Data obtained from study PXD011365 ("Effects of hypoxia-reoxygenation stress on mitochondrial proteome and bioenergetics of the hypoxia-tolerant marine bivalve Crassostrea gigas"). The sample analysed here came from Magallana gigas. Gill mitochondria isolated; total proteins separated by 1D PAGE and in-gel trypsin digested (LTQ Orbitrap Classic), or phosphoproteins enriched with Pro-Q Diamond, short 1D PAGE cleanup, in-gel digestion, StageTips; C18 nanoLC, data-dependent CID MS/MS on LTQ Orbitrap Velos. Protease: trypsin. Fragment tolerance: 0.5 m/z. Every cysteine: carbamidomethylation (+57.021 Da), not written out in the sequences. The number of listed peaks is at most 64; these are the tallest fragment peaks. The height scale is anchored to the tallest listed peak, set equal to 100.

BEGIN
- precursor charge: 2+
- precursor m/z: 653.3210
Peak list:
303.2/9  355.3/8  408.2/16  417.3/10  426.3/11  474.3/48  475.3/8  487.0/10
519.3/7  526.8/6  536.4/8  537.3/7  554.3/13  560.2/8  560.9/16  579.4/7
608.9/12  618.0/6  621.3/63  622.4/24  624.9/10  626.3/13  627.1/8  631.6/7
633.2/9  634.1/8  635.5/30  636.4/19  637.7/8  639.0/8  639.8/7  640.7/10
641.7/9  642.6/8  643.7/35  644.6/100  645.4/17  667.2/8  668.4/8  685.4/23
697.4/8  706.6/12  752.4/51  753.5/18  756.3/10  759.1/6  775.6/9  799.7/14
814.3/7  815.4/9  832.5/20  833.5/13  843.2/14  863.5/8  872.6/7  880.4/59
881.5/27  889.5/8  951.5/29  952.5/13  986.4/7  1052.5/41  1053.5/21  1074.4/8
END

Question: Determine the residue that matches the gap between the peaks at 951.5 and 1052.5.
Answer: Peak-to-peak difference 101.0; matches threonine (T), residue mass 101.0.

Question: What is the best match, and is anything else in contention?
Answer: {"GPVTAQMFGNAGR": "99%"}

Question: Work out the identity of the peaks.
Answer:
y3 303.2
y4 417.3
y5 474.3
y6 621.3
y7 752.4
y8 880.4
y9 951.5
y10 1052.5
y10^2 526.8
y12^2 624.9
b4 355.3
b5 426.3
b6 554.3
b7 685.4
b8 832.5
b9 889.5
b11 1074.4
b5-H2O 408.2
b6-H2O 536.4
b8-H2O 814.3
b8-NH3 815.4
b9-NH3 872.6
b10-NH3 986.4
p-H2O^2 644.6
y5+i 475.3
y6+i 622.4
y7+i 753.5
b8+i 833.5
y8+i 881.5
y9+i 952.5
y10+i 1053.5

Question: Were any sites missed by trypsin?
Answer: None present.